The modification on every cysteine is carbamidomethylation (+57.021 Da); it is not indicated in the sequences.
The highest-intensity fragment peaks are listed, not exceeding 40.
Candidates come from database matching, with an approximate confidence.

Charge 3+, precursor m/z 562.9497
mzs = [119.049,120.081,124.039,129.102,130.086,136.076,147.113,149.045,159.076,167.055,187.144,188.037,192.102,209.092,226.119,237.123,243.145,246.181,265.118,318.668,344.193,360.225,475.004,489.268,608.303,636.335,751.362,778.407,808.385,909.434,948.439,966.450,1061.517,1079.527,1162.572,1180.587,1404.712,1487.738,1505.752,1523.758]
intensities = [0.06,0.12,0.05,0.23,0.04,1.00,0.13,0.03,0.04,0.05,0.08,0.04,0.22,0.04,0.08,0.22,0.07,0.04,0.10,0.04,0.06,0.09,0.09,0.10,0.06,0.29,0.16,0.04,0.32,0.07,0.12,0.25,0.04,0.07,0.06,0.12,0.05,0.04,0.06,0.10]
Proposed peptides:
1. YTNKTLGTGDFENVK (firm, 99%)
Modified residues: none
Theoretical neutral mass: 1685.8261 Da
Bond coverage: 13 of 14
From protein: T9SS sorting signal type C domain-containing protein (SAMN05444388_1341, A0A1M5WDX0)
Precursor neutral mass: 1685.827 Da
Marked peaks: imm F (120.081), y1-H2O (129.102), y1-NH3 (130.086), imm Y (136.076), y1 (147.113), internal GT (159.076), a2 (237.123), internal NK (243.145), y2 (246.181), b2 (265.118), y5++ (318.668), internal TNK (344.193), y3 (360.225), y4 (489.268), b5 (608.303), y5 (636.335), y6 (751.362), b7 (778.407), y7 (808.385), y8 (909.434), y9-H2O (948.439), y9 (966.450), y10-H2O (1061.517), y10 (1079.527), y11-H2O (1162.572), y11 (1180.587), y13-H2O (1404.712), y14-H2O (1505.752), y14 (1523.758)

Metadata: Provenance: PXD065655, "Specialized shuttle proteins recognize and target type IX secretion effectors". The sample was taken from Flavobacterium johnsoniae. The sample: strain: CJ1827 (streptomycin-resistant derivative of ATCC 17061); material: cell lysate; medium: Casitone Yeast Extract (CYE); extract: anti-GFP co-immunoprecipitation after DSSO cross-linking. Enzyme: trypsin. Measurements were performed with Q Exactive Plus as the instrument. Where isotope peaks gave a fragment's charge, it was converted to its singly charged m/z.